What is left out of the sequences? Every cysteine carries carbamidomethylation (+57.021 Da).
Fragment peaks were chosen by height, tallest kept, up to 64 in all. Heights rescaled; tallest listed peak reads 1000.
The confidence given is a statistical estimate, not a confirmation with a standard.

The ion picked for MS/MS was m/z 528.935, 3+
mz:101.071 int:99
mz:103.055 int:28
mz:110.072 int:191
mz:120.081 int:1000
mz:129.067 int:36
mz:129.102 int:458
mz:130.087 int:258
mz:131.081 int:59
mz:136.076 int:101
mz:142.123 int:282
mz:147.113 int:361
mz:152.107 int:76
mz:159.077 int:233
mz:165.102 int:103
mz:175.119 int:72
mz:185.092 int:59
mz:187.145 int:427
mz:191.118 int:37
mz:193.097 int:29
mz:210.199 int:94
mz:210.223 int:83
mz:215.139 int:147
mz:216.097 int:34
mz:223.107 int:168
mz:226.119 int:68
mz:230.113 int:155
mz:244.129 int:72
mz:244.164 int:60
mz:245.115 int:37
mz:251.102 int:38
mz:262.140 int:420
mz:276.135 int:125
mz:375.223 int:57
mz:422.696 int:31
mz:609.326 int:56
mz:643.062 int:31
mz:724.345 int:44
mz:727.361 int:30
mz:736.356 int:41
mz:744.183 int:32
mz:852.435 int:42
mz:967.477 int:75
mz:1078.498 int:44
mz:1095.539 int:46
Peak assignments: 101.07 immonium Q | 120.08 immonium F | 129.07 GA internal | 129.10 y1-H2O | 130.09 y1-NH3 | 131.08 TG-CO internal | 147.11 y1 | 159.08 TG internal | 187.15 a2 | 215.14 b2 | 230.11 TGA internal | 244.13 y2-H2O | 244.16 a3 | 245.12 y2-NH3 | 262.14 y2 | 276.14 FQ internal | 375.22 y3 | 609.33 y5 | 724.35 y6 | 736.36 y13++ | 967.48 y8 | 1078.50 y9-NH3 | 1095.54 y9
Matches:
1. ITGAFQDKDSFIDK	99%
Monoisotopic mass: 1583.7831 Da
Backbone bonds with an ion: 9 of 13
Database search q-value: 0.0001
Order not shown by the fragments: G3-F5, D7-K8, S10-F11

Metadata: The biological source of the sample is Cupriavidus necator H16. Experimental condition: strain: Re2058/pCB113 (derived from H16); material: promoter pull-down eluate from crude protein extract; medium: mineral salts medium with canola oil and urea; treatment: promoter DNA pull-down. enzyme=trypsin. Acquisition instrument: Q Exactive HF. Processing: isotope clusters collapsed and converted to charge 1; other peaks left as measured.